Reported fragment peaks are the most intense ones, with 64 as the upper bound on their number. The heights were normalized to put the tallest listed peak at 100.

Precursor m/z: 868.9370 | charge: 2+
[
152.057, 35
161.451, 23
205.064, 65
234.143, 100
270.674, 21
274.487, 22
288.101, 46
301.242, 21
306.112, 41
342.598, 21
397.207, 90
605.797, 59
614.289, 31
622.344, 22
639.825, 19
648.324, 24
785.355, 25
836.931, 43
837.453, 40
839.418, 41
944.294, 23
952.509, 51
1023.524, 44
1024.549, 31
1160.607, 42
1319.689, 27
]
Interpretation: M[+15.9949]GTIGTHAINQSLYSK
Conf.: almost certain
Modifications: oxidation on M1 | Calculated mass: 1735.8563 Da | Precursor error: +1.8 ppm | Bond coverage: 8 of 15 | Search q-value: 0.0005 | Species: Cupriavidus metallidurans | Order taken from the database: M1-G2, I4-T6, H7-A8, N10-S12, S15-K16
Marked peaks: b2 (205.064) | y2 (234.143) | b3-18 (288.101) | b3 (306.112) | y3 (397.207) | b12(2+) (614.289) | b8 (785.355) | precursor-64(2+) (836.931) | y7 (839.418) | y8 (952.509) | y10 (1160.607)

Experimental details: Organism of origin: Cupriavidus metallidurans CH34. Experimental condition: medium: Tris-buffered mineral salt medium with sodium gluconate. Peptides were generated by digestion with trypsin. Instrument: Orbitrap Exploris 480, HCD.